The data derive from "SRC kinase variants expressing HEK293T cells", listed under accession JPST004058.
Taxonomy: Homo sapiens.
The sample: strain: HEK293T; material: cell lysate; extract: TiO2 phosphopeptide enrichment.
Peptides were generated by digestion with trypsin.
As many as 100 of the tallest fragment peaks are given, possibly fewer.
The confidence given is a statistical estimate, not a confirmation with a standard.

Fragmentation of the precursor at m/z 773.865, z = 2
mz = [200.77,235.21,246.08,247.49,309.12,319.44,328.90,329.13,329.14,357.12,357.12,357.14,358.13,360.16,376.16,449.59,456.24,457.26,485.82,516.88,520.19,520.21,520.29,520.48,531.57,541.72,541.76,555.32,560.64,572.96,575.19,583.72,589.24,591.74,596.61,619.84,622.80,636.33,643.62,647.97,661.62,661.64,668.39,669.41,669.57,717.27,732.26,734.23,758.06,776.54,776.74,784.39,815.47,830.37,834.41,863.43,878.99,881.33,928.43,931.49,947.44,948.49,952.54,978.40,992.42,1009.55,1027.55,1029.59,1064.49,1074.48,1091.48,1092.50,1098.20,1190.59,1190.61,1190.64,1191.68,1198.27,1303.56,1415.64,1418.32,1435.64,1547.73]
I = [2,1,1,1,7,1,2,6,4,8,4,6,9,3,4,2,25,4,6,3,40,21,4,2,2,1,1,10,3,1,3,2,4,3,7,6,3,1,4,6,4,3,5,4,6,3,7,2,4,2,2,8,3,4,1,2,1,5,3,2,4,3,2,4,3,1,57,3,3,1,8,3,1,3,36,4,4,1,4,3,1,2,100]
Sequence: IY[+79.9663]YPDFIVPDPK (confidence 0.99)
PTMs: phosphorylation on Y2
Chemical formula: C73H104N13O22P
Protein's organism: Homo sapiens
Measured neutral mass: 1545.715 Da
Assignments:
329.13  a2
357.12  b2
456.24  y4
520.19  b3
555.32  y5
668.39  y6
732.26  b5
815.47  y7
992.42  b7
1009.55  y9-H2O
1027.55  y9
1091.48  b8
1190.61  y10
1303.56  b10
1415.64  y11-H2O